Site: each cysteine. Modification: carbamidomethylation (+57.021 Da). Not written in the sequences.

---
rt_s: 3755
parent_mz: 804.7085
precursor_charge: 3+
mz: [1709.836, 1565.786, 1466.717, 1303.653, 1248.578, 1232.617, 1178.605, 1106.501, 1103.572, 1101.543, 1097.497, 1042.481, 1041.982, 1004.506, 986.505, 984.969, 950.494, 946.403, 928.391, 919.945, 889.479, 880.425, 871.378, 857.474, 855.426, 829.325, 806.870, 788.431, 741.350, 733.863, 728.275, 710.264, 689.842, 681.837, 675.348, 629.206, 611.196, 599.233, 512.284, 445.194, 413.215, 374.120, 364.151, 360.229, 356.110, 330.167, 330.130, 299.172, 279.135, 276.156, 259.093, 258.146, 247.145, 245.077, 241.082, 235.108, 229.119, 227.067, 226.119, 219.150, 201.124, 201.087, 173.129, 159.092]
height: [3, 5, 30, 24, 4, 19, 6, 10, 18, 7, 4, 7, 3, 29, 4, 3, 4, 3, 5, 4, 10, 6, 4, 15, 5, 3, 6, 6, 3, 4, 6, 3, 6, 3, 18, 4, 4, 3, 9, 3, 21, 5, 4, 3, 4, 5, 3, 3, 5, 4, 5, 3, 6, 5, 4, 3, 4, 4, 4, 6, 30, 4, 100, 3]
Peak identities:
m/z 276.156: y2
m/z 413.215: y3
m/z 512.284: y4
m/z 675.348: y5
m/z 788.431: y6
m/z 889.479: y7
m/z 1004.506: y8
m/z 1103.572: y9
m/z 1232.617: y10
m/z 1303.653: y11
m/z 1466.717: y12
m/z 733.863: y12 2+
m/z 1565.786: y13
m/z 1709.836: y15
m/z 855.426: y15 2+
m/z 919.945: y16 2+
m/z 1041.982: y18 2+
m/z 1106.501: y19 2+
m/z 201.124: b2
m/z 330.167: b3
m/z 445.194: b4
m/z 946.403: b9
m/z 258.146: y2-H2O
m/z 1097.497: y19-H2O 2+
m/z 829.325: b8-H2O
m/z 928.391: b9-H2O
m/z 173.129: a2
m/z 201.087: internal-AE
m/z 227.067: internal-ED-H2O
m/z 229.119: internal-VE
m/z 235.108: internal-YA
m/z 241.082: internal-EE-H2O
m/z 245.077: internal-ED
m/z 259.093: internal-EE
m/z 356.110: internal-EDE-H2O
m/z 364.151: internal-YAE
m/z 374.120: internal-EDE
m/z 1042.481: y18 2+ M+1
Candidate: TVEDEEGSVYAEVDTIYVHEK (confident, 99%)
Bond coverage: 17 of 20 | Precursor neutral mass: 2411.104 Da | Specificity: one end was not made by the enzyme | Order taken from the database: T1-V2, G7-S8, E20-K21

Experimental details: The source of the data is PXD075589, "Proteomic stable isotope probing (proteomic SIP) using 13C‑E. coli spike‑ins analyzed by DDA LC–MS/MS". Recorded for this sample: organism: mouse gut microbiome with Escherichia coli spike-in; material: feces peptides spiked with E. coli peptides; treatment: 13C-labeled E. coli peptide spike-in; dose: 2 atom% 13C. Proteolysis was carried out with trypsin. Spectra were recorded on Orbitrap Fusion using HCD fragmentation.